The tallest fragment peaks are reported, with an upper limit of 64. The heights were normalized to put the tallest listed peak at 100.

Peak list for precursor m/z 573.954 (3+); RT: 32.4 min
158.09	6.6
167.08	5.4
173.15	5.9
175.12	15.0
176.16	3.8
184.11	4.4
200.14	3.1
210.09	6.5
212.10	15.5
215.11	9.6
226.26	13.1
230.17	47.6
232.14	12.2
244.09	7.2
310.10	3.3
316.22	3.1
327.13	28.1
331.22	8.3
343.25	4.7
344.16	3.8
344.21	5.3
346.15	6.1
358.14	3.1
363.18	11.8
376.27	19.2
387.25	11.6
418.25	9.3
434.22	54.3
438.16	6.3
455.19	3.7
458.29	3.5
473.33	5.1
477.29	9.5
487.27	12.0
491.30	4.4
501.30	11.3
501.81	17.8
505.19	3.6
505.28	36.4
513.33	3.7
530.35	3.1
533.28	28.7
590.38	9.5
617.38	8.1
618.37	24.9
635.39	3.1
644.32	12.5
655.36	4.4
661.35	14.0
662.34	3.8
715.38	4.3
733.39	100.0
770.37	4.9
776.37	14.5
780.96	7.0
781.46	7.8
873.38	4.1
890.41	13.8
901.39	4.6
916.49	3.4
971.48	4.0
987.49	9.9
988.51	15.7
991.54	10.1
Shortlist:
1) (tmt)-TSSLDPNDQVAMGR - firm, 99%
Share of listed intensity explained: 67% | From protein: Protein AATF (AATF, Q9NY61) | Precursor neutral mass: 1718.840 Da
Peak labels:
158.09	y_1-17
175.12	y_1
184.11	internal PN-28
212.10	internal PN
215.11	y_2-17
230.17	cleaved tag
232.14	y_2
244.09	internal DQ
327.13	internal DPN
331.22	b_1
346.15	y_3-17
358.14	internal NDQ
363.18	y_3
418.25	b_2
434.22	y_4
477.29	a_3
487.27	b_3-18
505.28	b_3
533.28	y_5
618.37	b_4
644.32	y_6-17
661.35	y_6
715.38	b_5-18
733.39	b_5
776.37	y_7
873.38	y_8-17
890.41	y_8

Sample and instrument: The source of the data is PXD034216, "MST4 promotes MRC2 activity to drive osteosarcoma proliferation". Sample organism: Homo sapiens. The sample: strain: SaOS-2; material: osteosarcoma cells; tmt mix: MST4 overexpression and empty vector control, three replicates each. Protease: trypsin. Run on Orbitrap Fusion, fragmented with HCD.